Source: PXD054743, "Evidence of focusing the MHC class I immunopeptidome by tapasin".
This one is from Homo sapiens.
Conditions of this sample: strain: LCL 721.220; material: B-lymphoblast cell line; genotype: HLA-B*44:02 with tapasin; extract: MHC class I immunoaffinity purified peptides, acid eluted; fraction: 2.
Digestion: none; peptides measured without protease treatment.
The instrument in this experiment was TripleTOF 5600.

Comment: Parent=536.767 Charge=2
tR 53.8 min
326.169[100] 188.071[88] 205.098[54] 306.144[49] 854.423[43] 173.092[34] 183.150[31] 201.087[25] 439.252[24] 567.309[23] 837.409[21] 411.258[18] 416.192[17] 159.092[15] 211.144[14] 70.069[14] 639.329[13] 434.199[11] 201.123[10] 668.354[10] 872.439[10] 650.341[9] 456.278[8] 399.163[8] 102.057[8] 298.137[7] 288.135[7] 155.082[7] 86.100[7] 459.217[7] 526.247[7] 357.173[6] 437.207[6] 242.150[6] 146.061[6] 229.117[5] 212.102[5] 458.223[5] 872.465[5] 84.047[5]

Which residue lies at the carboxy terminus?
Tryptophan, symbol W.

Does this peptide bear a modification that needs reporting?
None.

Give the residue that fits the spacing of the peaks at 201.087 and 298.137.
Difference 97.050, in line with proline (P) (residue mass 97.053).

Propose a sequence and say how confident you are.
AEPIDIQTW
Match probability: 0.99

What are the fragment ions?
159.092  imm. W
173.092  a2
201.087  b2
205.098  y1
288.135  y2-18
298.137  b3
306.144  y2
326.169  PID internal
357.173  DIQ internal
416.192  y3-18
434.199  y3
439.252  PIDI internal
458.223  DIQT internal
526.247  b5
567.309  PIDIQ internal
639.329  b6
668.354  PIDIQT internal
854.423  y7-18
872.439  y7

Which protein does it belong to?
Acyl-CoA:lysophosphatidylglycerol acyltransferase 1 (LPGAT1, Q92604), residues 262 to 270.

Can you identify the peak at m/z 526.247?
Peak at m/z 526.247, assigned b5: the first 5 residues (AEPID), charge 1+.

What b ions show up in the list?
b2, b3, b5 and b6.